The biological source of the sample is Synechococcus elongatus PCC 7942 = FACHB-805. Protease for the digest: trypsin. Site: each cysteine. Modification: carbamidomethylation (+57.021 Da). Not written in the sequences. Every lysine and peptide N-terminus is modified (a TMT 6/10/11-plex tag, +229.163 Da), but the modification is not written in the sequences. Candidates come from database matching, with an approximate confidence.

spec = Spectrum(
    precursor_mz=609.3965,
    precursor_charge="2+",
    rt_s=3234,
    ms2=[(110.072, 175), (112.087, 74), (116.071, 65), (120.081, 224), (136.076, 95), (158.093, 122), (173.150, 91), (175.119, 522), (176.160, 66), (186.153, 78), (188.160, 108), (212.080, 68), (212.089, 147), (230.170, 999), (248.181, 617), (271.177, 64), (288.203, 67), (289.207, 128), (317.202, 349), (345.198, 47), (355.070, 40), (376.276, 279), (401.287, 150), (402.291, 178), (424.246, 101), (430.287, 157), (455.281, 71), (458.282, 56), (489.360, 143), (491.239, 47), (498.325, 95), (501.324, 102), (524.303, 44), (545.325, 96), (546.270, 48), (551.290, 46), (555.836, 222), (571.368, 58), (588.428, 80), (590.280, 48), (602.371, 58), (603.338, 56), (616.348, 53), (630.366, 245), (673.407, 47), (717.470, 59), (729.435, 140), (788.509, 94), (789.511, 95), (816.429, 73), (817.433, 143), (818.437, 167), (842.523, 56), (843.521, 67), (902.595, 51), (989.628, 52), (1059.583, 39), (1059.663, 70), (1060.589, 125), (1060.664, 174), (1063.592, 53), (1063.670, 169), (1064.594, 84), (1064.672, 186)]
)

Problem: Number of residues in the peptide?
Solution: The peptide has 7 residues.

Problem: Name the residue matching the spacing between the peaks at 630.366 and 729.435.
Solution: A gap of 99.069 fits valine (V), residue mass 99.068.

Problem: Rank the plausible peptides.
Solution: SIAEVLK
Estimated probability: 99%
Close rivals: none

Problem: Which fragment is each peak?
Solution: 230.170 = cleaved tag, 289.207 = a1, 317.202 = b1, 376.276 = y1, 402.291 = a2, 430.287 = b2, 489.360 = y2, 501.324 = b3, 588.428 = y3, 602.371 = a4, 630.366 = b4, 717.470 = y4, 729.435 = b5, 788.509 = y5, 789.511 = y5 13C, 842.523 = b6

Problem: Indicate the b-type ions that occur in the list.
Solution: b1, b2, b3, b4, b5 and b6.

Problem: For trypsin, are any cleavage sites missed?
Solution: Count: 0.

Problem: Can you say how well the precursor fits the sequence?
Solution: A theoretical m/z of 609.3971 puts the error at -1.0 ppm.

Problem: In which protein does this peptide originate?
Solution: Small ribosomal subunit protein uS8 (rpsH, Q31L20), residues 35 to 41.